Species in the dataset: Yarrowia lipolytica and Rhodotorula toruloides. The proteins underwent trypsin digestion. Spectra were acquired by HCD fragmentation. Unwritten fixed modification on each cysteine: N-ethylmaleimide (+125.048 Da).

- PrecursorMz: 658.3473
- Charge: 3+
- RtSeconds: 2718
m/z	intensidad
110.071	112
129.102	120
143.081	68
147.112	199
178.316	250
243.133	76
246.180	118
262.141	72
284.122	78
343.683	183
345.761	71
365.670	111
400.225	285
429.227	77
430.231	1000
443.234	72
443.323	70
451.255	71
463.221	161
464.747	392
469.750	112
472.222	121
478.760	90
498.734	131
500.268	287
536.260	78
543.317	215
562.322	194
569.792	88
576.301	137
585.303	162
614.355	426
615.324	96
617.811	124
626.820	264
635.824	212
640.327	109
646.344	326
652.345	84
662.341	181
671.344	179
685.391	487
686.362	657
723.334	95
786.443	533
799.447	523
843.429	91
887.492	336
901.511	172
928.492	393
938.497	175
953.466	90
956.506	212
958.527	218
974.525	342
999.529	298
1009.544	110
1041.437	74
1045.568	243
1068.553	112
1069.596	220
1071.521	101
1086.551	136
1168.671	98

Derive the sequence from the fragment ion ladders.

Precursor record: m/z 658.3473 | charge 3+ | neutral mass 1972.020 Da.

y ladder from the C-terminus, baseline water + proton = 19.018:
y1 147.112: +128.094 = K
y2 262.141: +115.029 = D
y4 430.231: +168.090 = a gap, perhaps A + P
y5 543.317: +113.086 = L/I
y6 614.355: +71.038 = A
y7 685.391: +71.036 = A
y8 786.443: +101.052 = T
y9 887.492: +101.049 = T
y10 974.525: +87.033 = S
y11 1045.568: +71.043 = A
Last y ion to MH+: 927.46 = unidentified residues

Beginning at a proton (1.007), read the b ions from the N-terminus:
b 443.234: +442.227 = unidentified residues
b 615.324: +172.090 = a gap, perhaps A + T
b 686.362: +71.038 = A
b 799.447: +113.085 = L/I
b 928.492: +129.045 = E
b 999.529: +71.037 = A
b 1086.551: +87.022 = S

From these steps alone: <gap 442.227><gap 172.090>ALEASTTAAL<gap 168.090>DK. L is written for L/I.

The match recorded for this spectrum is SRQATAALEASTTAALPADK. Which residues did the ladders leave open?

- SRQA: calculated 442.229, observed 442.227
- TA: calculated 172.085, observed 172.090
- PA: calculated 168.090, observed 168.090
Whole peptide: calculated 1972.023 Da, measured 1972.020.

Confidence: secure
Fragment matches: y1-H2O 129.102, internal AA 143.081, y1 147.112, internal LE 243.133, y2 262.141, b7^2 343.683, b8^2 400.225, y4 430.231, b4 443.234, b9^2 464.747, y10-H2O^2 478.760, b10^2 500.268, y5 543.317, b12-H2O^2 585.303, y6 614.355, b6 615.324, b13-H2O^2 635.824, parent-H2O^3 652.345, b14-H2O^2 671.344, y7 685.391, b7 686.362, y8 786.443, b8 799.447, y9 887.492, b9 928.492, y10-H2O 956.506, y10 974.525, b10 999.529, y11 1045.568, b11-H2O 1068.553, b11 1086.551